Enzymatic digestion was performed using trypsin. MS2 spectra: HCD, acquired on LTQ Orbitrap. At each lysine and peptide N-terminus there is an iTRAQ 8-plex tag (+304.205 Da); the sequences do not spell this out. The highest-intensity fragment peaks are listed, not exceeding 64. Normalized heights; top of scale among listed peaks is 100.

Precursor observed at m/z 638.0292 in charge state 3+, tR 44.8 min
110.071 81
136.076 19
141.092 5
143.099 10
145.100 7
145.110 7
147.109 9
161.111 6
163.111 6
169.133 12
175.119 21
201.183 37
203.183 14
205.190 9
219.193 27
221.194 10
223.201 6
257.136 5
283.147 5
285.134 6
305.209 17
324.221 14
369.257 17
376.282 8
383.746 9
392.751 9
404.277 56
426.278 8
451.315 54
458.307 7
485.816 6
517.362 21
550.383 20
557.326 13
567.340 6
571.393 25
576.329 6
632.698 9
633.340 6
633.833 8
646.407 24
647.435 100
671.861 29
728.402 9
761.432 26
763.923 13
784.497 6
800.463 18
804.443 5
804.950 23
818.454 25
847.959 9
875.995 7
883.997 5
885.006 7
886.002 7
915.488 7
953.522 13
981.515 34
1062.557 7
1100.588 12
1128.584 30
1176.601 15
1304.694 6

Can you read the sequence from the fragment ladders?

Given a precursor m/z of 638.0292 and a charge of 3+, the neutral mass equals 1911.066 Da.

y ladder as read from the C-terminus, with water plus a proton (19.018) as the base:
y1 451.315: +432.297 = K(+304.21)
y2 550.383: +99.068 = V
y3 647.435: +97.052 = P
y4 784.497: +137.062 = H
Subtract the last y ion from the whole peptide (MH+): 1127.58 = a gap (residues unknown)

b ions read from the N-terminal end; the starting point is a proton (1.007):
b1 404.277: +403.270 = V with the terminal +304.21
b2 517.362: +113.085 = L/I
b3 646.407: +129.045 = E
b4 761.432: +115.025 = possibly D
b5 818.454: +57.022 = G
b6 981.515: +163.061 = Y
b7 1128.584: +147.069 = F

So far the sequence reads VLE<gap 115.025>GYFHPVK, with masses in place of the unread parts. Any L could be I.

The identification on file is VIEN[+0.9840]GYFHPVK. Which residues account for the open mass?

Gap 115.025 -> N[+0.9840] (115.027)
Total: 1911.072 Da calculated, 1911.066 Da from the precursor.

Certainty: 99%
Assigned peaks:
  451.315 y1
  550.383 y2
  647.435 y3
  324.221 y3^2+
  784.497 y4
  392.751 y4^2+
  576.329 y7^2+
  633.833 y8^2+
  404.277 b1
  517.362 b2
  646.407 b3
  761.432 b4
  818.454 b5
  981.515 b6
  1128.584 b7
  376.282 a1
  953.522 a6
  1100.588 a7
  285.134 internal FH
  110.071 imm(H)
  136.076 imm(Y)
  305.209 tag ion